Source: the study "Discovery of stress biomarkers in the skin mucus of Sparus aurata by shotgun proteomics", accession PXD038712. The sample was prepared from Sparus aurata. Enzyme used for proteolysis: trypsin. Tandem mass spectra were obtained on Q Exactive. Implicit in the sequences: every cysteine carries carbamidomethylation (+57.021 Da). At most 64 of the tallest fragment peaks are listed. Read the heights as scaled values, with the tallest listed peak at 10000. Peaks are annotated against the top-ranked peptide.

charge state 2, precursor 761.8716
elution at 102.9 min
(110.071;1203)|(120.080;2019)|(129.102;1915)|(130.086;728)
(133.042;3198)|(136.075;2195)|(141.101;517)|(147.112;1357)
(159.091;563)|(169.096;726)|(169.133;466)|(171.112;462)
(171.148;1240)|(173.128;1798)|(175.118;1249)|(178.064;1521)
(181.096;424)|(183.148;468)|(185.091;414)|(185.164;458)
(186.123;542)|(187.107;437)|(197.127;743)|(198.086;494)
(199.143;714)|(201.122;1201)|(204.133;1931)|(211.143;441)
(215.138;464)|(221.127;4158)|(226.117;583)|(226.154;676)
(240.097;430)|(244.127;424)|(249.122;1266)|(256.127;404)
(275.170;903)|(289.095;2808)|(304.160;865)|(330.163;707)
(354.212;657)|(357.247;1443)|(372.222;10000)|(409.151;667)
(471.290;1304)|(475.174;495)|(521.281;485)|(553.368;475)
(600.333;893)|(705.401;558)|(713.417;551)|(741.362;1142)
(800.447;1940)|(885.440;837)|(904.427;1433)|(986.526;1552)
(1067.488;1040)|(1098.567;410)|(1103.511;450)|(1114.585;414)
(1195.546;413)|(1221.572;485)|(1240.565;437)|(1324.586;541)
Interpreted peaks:
120.080 imm(F)
129.102 y1-18
130.086 y1-17
133.042 imm(C(cam))
141.101 internal PA-28
147.112 y1
159.091 imm(W)
169.096 internal PA
169.133 internal VP-28
173.128 internal SI-28
186.123 y2-18
187.107 y2-17
197.127 internal VP
201.122 internal SI
204.133 y2
221.127 a2
226.117 internal PAG
249.122 b2
275.170 y3
289.095 internal CQ
330.163 internal SIE
354.212 y4-18
372.222 y4
409.151 b3
471.290 y5
475.174 internal CQW
600.333 y6
713.417 y7
800.447 y8
986.526 y9
1114.585 y10
Candidates, best first: {"TFCQWSIEVPAGK": 0.99}
Elemental formula: C69H103N17O20S
Monoisotopic mass: 1521.7286 Da
Precursor error: +0.0 ppm
Explained intensity: 66%
Bonds covered: 11 of 12
From protein: Suppressor of tumorigenicity 14 protein homolog (st14a, A0A671XMG9)
Residues: 357-369
Neutral mass: 1521.729 Da